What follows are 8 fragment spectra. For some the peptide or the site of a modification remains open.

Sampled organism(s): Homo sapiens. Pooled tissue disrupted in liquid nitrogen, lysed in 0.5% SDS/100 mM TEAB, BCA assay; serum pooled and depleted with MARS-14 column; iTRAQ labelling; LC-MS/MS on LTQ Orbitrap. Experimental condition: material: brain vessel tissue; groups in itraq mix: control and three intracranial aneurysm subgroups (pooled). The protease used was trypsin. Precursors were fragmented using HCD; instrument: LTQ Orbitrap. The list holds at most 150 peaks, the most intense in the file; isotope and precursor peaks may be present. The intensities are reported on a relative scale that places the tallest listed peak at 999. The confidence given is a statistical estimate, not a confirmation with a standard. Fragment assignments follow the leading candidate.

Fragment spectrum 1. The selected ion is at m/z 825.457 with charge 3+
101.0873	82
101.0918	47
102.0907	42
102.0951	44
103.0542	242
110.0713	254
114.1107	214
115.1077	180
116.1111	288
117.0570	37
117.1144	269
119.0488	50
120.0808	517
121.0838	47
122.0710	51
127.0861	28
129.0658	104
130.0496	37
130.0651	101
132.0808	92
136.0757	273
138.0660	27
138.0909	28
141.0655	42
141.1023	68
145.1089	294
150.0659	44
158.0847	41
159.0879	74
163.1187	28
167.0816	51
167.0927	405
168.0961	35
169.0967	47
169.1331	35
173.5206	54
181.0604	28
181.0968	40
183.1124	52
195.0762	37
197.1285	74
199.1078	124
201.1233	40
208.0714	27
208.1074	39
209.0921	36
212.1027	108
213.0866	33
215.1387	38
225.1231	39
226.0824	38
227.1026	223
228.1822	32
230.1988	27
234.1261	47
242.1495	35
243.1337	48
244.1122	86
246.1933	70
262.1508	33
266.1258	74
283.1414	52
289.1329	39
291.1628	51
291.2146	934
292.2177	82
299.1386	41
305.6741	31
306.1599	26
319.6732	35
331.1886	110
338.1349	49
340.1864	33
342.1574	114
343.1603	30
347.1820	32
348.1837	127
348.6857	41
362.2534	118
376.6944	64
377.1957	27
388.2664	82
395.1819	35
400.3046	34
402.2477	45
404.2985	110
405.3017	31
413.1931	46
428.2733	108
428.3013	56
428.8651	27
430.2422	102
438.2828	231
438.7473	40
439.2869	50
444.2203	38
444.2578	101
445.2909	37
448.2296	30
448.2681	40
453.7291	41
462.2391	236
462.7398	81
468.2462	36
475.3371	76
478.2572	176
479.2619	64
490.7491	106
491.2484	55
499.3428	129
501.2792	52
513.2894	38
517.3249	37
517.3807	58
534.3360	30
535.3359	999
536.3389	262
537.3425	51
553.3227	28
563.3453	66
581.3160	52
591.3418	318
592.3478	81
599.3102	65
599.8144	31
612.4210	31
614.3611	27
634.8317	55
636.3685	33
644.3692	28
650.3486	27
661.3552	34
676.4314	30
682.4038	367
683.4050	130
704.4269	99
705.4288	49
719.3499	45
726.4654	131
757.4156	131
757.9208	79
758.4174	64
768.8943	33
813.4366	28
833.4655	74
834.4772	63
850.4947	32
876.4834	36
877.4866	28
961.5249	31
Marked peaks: y1+ (291.2146), y2+ (438.2828), y3+ (535.3359), y4+ (682.4038), y5+ (876.4834), y5++ (438.7473), y9++ (644.3692), y11++ (757.4156), b1+ (331.1886), b2+ (478.2572), b3+ (591.3418), b4+ (704.4269), b5+ (833.4655), b6+ (961.5249), y3-H2O+ (517.3249), a3+ (563.3453), a4+ (676.4314), internal PE-CO (199.1078), internal PE-H2O (209.0921), internal LE-CO (215.1387), internal LE-H2O (225.1231), internal PE (227.1026), internal IQ (242.1495), internal LE (243.1337), internal AH(cam) (266.1258), internal PEI (340.1864), internal H(cam)F (342.1574), internal AH(cam)F (413.1931), internal LEQP (468.2462), imm. H (110.0713), imm. F (120.0808), intact tag (145.1089), reporter (114.1107), reporter (115.1077), reporter (116.1111), reporter (117.1144), imm. F isotope (121.0838), y1+ isotope (292.2177), internal H(cam)F isotope (343.1603), y2+ isotope (439.2869), b2+ isotope (479.2619), y3+ isotope (536.3389), y3+ 2nd isotope (537.3425), b3+ isotope (592.3478), y4+ isotope (683.4050), b4+ isotope (705.4288), y11++ isotope (757.9208), y11++ 2nd isotope (758.4174), y5+ isotope (877.4866)
Leading candidate: (itraq4)-WFLLEQPEIQVAH(cam)FPFK(itraq4) (good, 90%)
Measured neutral mass: 2473.349 Da

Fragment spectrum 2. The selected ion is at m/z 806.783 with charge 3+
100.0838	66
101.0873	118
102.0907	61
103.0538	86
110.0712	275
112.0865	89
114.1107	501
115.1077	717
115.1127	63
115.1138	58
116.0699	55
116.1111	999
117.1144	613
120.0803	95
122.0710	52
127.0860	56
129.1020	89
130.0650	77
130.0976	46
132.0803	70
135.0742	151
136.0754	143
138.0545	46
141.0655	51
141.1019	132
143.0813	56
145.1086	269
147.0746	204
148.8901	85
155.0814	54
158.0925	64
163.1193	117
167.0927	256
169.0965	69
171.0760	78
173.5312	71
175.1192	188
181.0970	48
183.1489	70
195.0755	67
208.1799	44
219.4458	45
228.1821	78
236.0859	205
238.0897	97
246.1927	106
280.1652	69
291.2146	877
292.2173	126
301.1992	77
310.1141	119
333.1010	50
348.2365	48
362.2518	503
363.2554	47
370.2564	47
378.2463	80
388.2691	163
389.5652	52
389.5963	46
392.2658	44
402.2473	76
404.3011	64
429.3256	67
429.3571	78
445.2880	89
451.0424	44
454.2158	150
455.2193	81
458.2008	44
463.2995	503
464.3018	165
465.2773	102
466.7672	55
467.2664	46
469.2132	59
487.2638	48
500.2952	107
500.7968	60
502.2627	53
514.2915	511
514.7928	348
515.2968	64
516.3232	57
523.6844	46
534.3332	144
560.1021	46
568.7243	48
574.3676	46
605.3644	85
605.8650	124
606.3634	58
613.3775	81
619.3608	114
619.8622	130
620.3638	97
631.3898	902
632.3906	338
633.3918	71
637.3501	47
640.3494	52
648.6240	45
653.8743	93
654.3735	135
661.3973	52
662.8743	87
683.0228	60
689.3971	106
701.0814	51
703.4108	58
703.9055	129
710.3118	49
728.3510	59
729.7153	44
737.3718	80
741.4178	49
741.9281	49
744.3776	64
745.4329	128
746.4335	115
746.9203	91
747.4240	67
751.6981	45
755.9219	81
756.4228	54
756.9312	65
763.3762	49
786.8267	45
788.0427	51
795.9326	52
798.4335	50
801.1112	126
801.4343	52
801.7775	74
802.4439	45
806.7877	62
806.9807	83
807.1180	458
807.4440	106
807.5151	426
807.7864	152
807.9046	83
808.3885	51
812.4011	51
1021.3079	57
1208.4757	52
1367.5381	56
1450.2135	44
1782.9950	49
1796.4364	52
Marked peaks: y1+ (291.2146), y2+ (362.2518), y3+ (463.2995), y4+ (534.3332), y5+ (631.3898), y6+ (745.4329), b2+ (454.2158), b6++ (514.2915), b8++ (619.3608), b9++ (662.8743), b11++ (755.9219), y3-H2O+ (445.2880), y4-H2O+ (516.3232), y5-H2O+ (613.3775), b5-H2O+ (737.3718), b9-H2O++ (653.8743), b10-H2O++ (703.4108), b11-H2O++ (746.9203), parent-NH3+++ (801.1112), parent+++ (806.7877), internal PA-CO (141.1019), internal PA (169.0965), internal K(itraq4)P (370.2564), internal TSLK(itraq4) (574.3676), imm. H (110.0712), imm. Y (136.0754), intact tag (145.1086), reporter (114.1107), reporter (115.1077), reporter (115.1127), reporter (115.1138), reporter (116.1111), reporter (117.1144), y1+ isotope (292.2173), y2+ isotope (363.2554), b2+ isotope (455.2193), y3+ isotope (464.3018), b6++ isotope (514.7928), b6++ 2nd isotope (515.2968), b8++ isotope (619.8622), b8++ 2nd isotope (620.3638), y5+ isotope (632.3906), y5+ 2nd isotope (633.3918), b9-H2O++ isotope (654.3735), y6+ isotope (746.4335), b11-H2O++ isotope (747.4240), b11++ isotope (756.4228), b11++ 2nd isotope (756.9312)
Leading candidate: (itraq4)-H(cam)DTSLK(itraq4)PISVSYNPATAK(itraq4) (fair, 70%) or (itraq4)-HD(cam)TSLK(itraq4)PISVSYNPATAK(itraq4) (speculative, 5%)
Too few site-determining ions to place the modification firmly.
Measured neutral mass: 2417.327 Da

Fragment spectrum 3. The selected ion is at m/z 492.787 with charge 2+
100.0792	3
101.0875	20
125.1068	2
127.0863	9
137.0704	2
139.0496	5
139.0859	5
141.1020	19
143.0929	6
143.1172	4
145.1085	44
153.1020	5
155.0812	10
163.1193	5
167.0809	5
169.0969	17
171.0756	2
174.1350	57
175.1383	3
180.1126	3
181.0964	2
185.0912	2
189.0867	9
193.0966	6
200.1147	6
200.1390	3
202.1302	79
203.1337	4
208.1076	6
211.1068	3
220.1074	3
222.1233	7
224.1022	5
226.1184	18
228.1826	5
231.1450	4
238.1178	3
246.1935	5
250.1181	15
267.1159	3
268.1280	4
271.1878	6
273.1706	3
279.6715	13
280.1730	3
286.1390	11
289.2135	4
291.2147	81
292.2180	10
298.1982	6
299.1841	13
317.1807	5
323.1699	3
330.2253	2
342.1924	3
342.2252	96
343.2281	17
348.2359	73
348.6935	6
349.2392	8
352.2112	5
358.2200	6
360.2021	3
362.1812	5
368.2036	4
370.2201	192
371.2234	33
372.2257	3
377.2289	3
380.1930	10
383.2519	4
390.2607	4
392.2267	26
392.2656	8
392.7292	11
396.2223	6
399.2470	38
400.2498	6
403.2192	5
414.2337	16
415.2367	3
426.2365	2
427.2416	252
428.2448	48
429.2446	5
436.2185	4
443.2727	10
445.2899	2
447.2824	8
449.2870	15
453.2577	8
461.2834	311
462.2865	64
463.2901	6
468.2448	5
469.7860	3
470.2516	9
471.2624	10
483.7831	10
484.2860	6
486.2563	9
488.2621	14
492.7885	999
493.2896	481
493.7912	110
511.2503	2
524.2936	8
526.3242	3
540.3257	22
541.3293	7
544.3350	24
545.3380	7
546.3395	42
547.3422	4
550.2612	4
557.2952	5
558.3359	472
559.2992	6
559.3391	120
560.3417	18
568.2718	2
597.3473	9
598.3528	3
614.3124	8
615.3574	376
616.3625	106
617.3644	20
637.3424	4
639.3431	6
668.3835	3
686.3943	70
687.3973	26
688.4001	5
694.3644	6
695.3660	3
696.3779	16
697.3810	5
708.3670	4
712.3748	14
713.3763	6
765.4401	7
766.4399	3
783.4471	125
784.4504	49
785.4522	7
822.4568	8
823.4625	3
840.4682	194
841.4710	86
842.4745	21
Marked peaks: y1+ (291.2147), y2+ (348.2359), y3+ (461.2834), y4+ (558.3359), y4++ (279.6715), y5+ (615.3574), y6+ (686.3943), y7+ (783.4471), y7++ (392.2267), b1+ (202.1302), b2+ (299.1841), b3+ (370.2201), b4+ (427.2416), b5+ (524.2936), b6+ (637.3424), b7+ (694.3644), y2-H2O+ (330.2253), y3-H2O+ (443.2727), y4-H2O+ (540.3257), b3-H2O+ (352.2112), a1+ (174.1350), a2+ (271.1878), a3+ (342.2252), a4+ (399.2470), parent-H2O++ (483.7831), parent++ (492.7885), internal GP-CO (127.0863), internal PA-CO (141.1020), internal GP (155.0812), internal PA (169.0969), internal P(ox)G (171.0756), internal PP(ox) (211.1068), internal PAG (226.1184), internal GPP(ox) (268.1280), internal PAGP (323.1699), internal PAGPP(ox) (436.2185), intact tag (145.1085), a1+ isotope (175.1383), b1+ isotope (203.1337), y4++ isotope (280.1730), y1+ isotope (292.2180), a3+ isotope (343.2281), y2+ isotope (349.2392), b3+ isotope (371.2234), b3+ 2nd isotope (372.2257), y7++ isotope (392.7292), a4+ isotope (400.2498), b4+ isotope (428.2448), b4+ 2nd isotope (429.2446), y3+ isotope (462.2865), y3+ 2nd isotope (463.2901), parent-H2O++ isotope (484.2860), parent++ isotope (493.2896), parent++ 2nd isotope (493.7912), y4-H2O+ isotope (541.3293), y4+ isotope (559.3391), y4+ 2nd isotope (560.3417), y5+ isotope (616.3625), y5+ 2nd isotope (617.3644), y6+ isotope (687.3973), y6+ 2nd isotope (688.4001), b7+ isotope (695.3660), y7+ isotope (784.4504), y7+ 2nd isotope (785.4522)
Leading candidate: (itraq4)-GPAGPP(ox)GK(itraq4) (fair, 75%)
Measured neutral mass: 983.559 Da

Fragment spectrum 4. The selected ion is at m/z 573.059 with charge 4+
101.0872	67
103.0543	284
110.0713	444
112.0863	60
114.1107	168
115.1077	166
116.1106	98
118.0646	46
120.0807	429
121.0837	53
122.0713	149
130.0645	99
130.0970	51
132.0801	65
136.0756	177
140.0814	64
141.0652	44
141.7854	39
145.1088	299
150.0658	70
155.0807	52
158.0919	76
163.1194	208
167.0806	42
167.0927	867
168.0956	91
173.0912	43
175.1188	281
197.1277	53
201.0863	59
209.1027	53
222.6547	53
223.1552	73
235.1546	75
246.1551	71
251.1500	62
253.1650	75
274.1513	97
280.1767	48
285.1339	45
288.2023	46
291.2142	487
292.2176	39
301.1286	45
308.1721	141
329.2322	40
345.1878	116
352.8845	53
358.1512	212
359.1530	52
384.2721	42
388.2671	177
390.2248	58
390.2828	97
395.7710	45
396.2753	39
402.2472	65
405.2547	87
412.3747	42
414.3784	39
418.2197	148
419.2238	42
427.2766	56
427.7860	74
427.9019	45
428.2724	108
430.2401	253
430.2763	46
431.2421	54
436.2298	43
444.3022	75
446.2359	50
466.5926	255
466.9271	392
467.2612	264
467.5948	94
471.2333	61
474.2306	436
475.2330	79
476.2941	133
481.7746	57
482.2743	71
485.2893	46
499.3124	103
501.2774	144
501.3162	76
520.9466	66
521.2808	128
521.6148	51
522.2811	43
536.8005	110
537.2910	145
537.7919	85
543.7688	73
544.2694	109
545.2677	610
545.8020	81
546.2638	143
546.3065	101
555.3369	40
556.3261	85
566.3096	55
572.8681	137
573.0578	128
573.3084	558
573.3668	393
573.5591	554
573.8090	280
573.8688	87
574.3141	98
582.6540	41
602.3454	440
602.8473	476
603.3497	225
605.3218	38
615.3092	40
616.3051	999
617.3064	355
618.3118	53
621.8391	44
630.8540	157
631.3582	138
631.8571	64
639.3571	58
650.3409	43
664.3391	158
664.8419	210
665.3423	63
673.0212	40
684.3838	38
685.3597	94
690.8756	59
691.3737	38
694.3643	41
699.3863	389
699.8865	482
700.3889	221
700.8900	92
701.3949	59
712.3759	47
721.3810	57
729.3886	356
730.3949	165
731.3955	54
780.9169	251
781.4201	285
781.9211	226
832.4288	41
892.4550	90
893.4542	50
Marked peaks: y1+ (175.1188), y3+ (444.3022), y3++ (222.6547), y7++ (481.7746), y8++ (545.8020), y9++ (602.3454), y10++ (699.3863), y10+++ (466.5926), y11++ (780.9169), y11+++ (520.9466), b1+ (274.1513), b2+ (345.1878), b3+ (474.2306), b4+ (545.2677), b5+ (616.3051), b6+ (729.3886), b7+ (892.4550), b8++ (543.7688), b10++ (664.3391), y1-NH3+ (158.0919), y3-NH3+ (427.2766), y4-H2O+ (555.3369), y5-H2O+ (684.3838), y5-NH3+ (685.3597), y6-NH3+ (832.4288), y8-H2O++ (536.8005), y8-NH3++ (537.2910), y10-NH3++ (690.8756), a1+ (246.1551), a3+ (446.2359), a6+ (701.3949), parent++++ (573.0578), internal AE-CO (173.0912), internal AE (201.0863), internal H(cam)L-CO (280.1767), internal H(cam)L (308.1721), internal YH(cam) (358.1512), internal H(cam)LQ (436.2298), internal IYH(cam) (471.2333), imm. H (110.0713), imm. R-NH3 (112.0863), imm. F (120.0807), imm. Y (136.0756), intact tag (145.1088), reporter (114.1107), reporter (115.1077), reporter (116.1106), imm. F isotope (121.0837), internal YH(cam) isotope (359.1530), y10+++ isotope (466.9271), y10+++ 2nd isotope (467.2612), y10+++ 3rd isotope (467.5948), b3+ isotope (475.2330), y8-NH3++ isotope (537.7919), y8++ isotope (546.3065), y9++ isotope (602.8473), y9++ 2nd isotope (603.3497), b5+ isotope (617.3064), b5+ 2nd isotope (618.3118), b10++ isotope (664.8419), b10++ 2nd isotope (665.3423), y10-NH3++ isotope (691.3737), y10++ isotope (699.8865), y10++ 2nd isotope (700.3889), y10++ 3rd isotope (700.8900), b6+ isotope (730.3949), b6+ 2nd isotope (731.3955), y11++ isotope (781.4201), y11++ 2nd isotope (781.9211), b7+ isotope (893.4542)
Leading candidate: (itraq4)-EAEAAIYH(cam)LQLFEELRR (good, 90%)
Measured neutral mass: 2288.207 Da

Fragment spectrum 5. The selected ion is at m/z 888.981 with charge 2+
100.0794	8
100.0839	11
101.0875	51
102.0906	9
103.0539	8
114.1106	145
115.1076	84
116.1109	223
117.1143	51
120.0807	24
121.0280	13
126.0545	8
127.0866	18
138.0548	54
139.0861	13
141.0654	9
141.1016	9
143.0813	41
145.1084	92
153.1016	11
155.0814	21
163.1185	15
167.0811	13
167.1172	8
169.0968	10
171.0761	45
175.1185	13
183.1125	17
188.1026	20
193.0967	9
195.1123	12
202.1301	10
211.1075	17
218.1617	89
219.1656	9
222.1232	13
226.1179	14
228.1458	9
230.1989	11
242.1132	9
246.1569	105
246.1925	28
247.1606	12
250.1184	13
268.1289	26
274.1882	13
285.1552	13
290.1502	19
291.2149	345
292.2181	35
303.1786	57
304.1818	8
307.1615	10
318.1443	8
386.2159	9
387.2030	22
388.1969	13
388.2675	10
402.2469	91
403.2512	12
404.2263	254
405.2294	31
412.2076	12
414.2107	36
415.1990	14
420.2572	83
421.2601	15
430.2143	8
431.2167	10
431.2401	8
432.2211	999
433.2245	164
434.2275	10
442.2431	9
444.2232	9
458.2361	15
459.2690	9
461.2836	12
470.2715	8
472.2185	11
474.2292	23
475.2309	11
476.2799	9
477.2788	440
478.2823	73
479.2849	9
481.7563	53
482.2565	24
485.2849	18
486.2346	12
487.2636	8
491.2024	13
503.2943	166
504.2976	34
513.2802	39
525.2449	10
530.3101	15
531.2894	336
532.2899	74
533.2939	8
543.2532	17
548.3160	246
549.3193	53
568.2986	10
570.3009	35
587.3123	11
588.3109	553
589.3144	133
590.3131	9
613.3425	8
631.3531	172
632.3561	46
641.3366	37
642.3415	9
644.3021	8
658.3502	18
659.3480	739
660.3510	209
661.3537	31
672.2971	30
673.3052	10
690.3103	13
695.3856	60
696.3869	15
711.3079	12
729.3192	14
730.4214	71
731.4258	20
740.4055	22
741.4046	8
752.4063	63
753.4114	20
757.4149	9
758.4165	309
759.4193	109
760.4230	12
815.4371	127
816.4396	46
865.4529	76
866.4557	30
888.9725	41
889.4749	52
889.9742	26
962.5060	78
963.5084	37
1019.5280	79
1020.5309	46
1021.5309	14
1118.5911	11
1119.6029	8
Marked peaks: y1+ (291.2149), y2+ (420.2572), y3+ (477.2788), y4+ (548.3160), y5+ (695.3856), y6+ (752.4063), y7+ (865.4529), y8+ (962.5060), y8++ (481.7563), y9+ (1019.5280), y10+ (1118.5911), b1+ (246.1569), b2+ (303.1786), b3+ (432.2211), b4+ (531.2894), b5+ (588.3109), b6+ (659.3480), b7+ (758.4165), b8+ (815.4371), y1-NH3+ (274.1882), y2-H2O+ (402.2469), y3-H2O+ (459.2690), y4-H2O+ (530.3101), b3-H2O+ (414.2107), b4-H2O+ (513.2802), b5-H2O+ (570.3009), b6-H2O+ (641.3366), b7-H2O+ (740.4055), a1+ (218.1617), a3+ (404.2263), a4+ (503.2943), a6+ (631.3531), a7+ (730.4214), parent++ (888.9725), internal GP-CO (127.0866), internal P(ox)G-CO (143.0813), internal GP (155.0814), internal P(ox)G (171.0761), internal PP(ox)-CO (183.1125), internal PP(ox) (211.1075), internal GPP(ox) (268.1289), internal GAVG (285.1552), internal P(ox)GF (318.1443), internal PP(ox)GF (415.1990), internal PP(ox)GFA (486.2346), internal PP(ox)GFAG (543.2532), imm. F (120.0807), intact tag (145.1084), reporter (114.1106), reporter (115.1076), reporter (116.1109), reporter (117.1143), a1+ isotope (219.1656), b1+ isotope (247.1606), y1+ isotope (292.2181), b2+ isotope (304.1818), y2-H2O+ isotope (403.2512), a3+ isotope (405.2294), y2+ isotope (421.2601), b3+ isotope (433.2245), b3+ 2nd isotope (434.2275), y3+ isotope (478.2823), y3+ 2nd isotope (479.2849), y8++ isotope (482.2565), a4+ isotope (504.2976), b4+ isotope (532.2899), b4+ 2nd isotope (533.2939), y4+ isotope (549.3193), b5+ isotope (589.3144), b5+ 2nd isotope (590.3131), a6+ isotope (632.3561), b6-H2O+ isotope (642.3415), b6+ isotope (660.3510), b6+ 2nd isotope (661.3537), y5+ isotope (696.3869), a7+ isotope (731.4258), b7-H2O+ isotope (741.4046), y6+ isotope (753.4114), b7+ isotope (759.4193), b7+ 2nd isotope (760.4230), b8+ isotope (816.4396), y7+ isotope (866.4557), parent++ isotope (889.4749), parent++ 2nd isotope (889.9742), y8+ isotope (963.5084), y9+ isotope (1020.5309), y9+ 2nd isotope (1021.5309), y10+ isotope (1119.6029)
Leading candidate: (itraq4)-TGEVGAVGPP(ox)GFAGEK(itraq4) (tentative, 40%)
Measured neutral mass: 1775.947 Da

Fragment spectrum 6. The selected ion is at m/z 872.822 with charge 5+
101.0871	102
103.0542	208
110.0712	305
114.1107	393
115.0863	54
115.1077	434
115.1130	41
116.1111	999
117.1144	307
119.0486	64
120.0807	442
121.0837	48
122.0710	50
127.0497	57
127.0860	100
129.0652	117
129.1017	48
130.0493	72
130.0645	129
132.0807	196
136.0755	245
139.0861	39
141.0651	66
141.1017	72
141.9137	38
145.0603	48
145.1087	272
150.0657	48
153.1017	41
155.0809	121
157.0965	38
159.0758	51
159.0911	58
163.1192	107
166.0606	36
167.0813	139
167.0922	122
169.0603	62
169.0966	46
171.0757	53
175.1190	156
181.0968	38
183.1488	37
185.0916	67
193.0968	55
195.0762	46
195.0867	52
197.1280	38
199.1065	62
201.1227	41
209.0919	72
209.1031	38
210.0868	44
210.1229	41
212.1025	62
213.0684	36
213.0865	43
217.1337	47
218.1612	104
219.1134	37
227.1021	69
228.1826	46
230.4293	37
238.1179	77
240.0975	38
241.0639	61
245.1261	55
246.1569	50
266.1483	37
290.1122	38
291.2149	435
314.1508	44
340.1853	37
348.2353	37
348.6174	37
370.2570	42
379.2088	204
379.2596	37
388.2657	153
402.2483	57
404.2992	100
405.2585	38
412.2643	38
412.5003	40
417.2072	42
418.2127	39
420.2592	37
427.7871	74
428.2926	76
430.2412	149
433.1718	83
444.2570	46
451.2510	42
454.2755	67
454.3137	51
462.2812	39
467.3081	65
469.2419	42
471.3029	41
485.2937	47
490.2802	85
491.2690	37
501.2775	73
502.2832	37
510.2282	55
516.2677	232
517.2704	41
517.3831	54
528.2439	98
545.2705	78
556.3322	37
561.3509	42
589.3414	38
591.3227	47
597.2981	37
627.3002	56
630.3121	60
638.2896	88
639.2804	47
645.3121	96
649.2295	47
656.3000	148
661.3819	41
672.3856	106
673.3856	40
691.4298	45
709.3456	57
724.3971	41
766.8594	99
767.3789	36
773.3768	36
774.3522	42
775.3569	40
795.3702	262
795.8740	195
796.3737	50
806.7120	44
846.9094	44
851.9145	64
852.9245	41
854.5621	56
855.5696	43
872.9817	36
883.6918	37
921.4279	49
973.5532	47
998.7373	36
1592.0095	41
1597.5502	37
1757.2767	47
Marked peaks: y1+ (175.1190), y3+ (379.2088), y4+ (516.2677), y5+ (645.3121), y6+ (774.3522), y7+ (921.4279), b1+ (246.1569), b3+ (490.2802), b4+ (589.3414), b8++ (491.2690), b10++ (630.3121), b12++ (709.3456), b13++ (766.8594), b14++ (795.3702), b15++ (851.9145), y5-H2O+ (627.3002), y5-H2O++ (314.1508), b5-H2O+ (672.3856), a1+ (218.1612), a3+ (462.2812), a4+ (561.3509), internal PGYD (433.1718), internal PSVGQ (469.2419), internal PGTSGQ (528.2439), internal PSVGQQ (597.2981), imm. H (110.0712), imm. F (120.0807), imm. Y (136.0755), intact tag (145.1087), reporter (114.1107), reporter (115.1077), reporter (115.1130), reporter (116.1111), reporter (117.1144), imm. F isotope (121.0837), y4+ isotope (517.2704), b5-H2O+ isotope (673.3856), y6+ isotope (775.3569), b14++ isotope (795.8740), b14++ 2nd isotope (796.3737)
Leading candidate: (itraq4)-TPFVTHPGYDTGN(deam)GIQLPGTSGQQPSVGQQMIFEEHGFR (good, 90%)
Measured neutral mass: 4359.074 Da

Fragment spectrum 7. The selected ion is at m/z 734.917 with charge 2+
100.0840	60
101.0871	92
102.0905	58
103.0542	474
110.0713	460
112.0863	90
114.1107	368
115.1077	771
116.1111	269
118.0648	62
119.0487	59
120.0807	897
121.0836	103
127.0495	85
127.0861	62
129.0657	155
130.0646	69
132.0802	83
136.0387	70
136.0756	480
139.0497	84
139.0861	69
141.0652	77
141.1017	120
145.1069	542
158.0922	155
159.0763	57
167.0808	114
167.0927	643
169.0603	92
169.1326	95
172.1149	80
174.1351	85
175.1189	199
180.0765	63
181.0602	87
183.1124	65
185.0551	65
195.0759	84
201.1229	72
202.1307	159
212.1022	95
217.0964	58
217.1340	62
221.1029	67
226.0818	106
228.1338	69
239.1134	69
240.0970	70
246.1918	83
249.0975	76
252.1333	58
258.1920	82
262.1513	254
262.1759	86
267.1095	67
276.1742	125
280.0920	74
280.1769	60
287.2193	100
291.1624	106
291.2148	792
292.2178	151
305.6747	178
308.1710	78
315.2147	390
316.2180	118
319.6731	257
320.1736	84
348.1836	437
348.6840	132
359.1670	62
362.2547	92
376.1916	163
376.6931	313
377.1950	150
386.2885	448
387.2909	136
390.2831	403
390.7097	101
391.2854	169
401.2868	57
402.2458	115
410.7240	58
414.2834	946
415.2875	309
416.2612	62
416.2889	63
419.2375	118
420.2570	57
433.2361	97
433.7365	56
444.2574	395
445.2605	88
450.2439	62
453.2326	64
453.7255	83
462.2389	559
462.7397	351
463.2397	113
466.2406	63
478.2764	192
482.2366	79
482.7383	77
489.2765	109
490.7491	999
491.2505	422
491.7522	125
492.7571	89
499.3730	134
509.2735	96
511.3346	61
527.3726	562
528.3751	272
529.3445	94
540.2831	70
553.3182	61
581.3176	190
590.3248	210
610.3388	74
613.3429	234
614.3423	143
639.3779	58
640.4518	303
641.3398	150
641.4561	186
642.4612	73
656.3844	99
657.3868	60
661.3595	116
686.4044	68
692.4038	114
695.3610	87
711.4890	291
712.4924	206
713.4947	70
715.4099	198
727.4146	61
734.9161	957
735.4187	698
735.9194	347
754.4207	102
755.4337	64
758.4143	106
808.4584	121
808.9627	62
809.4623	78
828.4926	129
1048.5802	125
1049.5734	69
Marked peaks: y1+ (175.1189), y3+ (401.2868), y4+ (529.3445), y5+ (715.4099), y6+ (828.4926), y8+ (1048.5802), b1+ (308.1710), b3+ (478.2764), b4+ (641.3398), b5+ (754.4207), y1-NH3+ (158.0922), y4-H2O+ (511.3346), a1+ (280.1769), a4+ (613.3429), parent++ (734.9161), imm. R-NH3 (112.0863), imm. Y (136.0756), reporter (114.1107), reporter (115.1077), reporter (116.1111), a4+ isotope (614.3423), parent++ isotope (735.4187), parent++ 2nd isotope (735.9194)
Leading candidate: (itraq4)-YLGYLE(cam)QLLR (tentative, 40%)
Measured neutral mass: 1467.819 Da

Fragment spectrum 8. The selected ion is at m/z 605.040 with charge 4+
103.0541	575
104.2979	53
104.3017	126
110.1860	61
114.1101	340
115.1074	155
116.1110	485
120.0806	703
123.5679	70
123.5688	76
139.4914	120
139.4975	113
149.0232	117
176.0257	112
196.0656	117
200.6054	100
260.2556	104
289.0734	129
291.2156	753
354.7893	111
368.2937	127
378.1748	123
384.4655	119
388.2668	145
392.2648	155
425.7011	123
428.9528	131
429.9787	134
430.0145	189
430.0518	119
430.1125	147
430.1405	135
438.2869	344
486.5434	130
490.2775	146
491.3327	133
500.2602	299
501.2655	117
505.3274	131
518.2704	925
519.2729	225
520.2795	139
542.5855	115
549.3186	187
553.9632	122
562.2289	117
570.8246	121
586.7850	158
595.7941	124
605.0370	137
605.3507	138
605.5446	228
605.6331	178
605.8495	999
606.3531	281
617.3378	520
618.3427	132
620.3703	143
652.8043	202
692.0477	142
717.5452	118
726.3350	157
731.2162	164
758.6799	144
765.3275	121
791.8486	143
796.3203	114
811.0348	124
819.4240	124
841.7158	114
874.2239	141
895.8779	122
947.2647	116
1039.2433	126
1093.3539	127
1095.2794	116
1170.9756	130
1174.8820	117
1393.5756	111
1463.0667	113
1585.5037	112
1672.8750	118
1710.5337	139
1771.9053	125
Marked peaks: y1+ (291.2156), y2+ (438.2869), y9++ (652.8043), y10++ (726.3350), y11++ (791.8486), b4+ (518.2704), b5+ (617.3378), y3-H2O+ (549.3186), b4-H2O+ (500.2602), a4+ (490.2775), parent++++ (605.0370), imm. F (120.0806), reporter (114.1101), reporter (115.1074), reporter (116.1110), b4-H2O+ isotope (501.2655), b4+ isotope (519.2729), b4+ 2nd isotope (520.2795), b5+ isotope (618.3427)
Leading candidate: (itraq4)-ATSNVFAMFDQSQIQEFK(itraq4), carrying a calcium ion in place of two protons (+37.947 Da) at an undetermined site (tentative, 40%)
Measured neutral mass: 2416.131 Da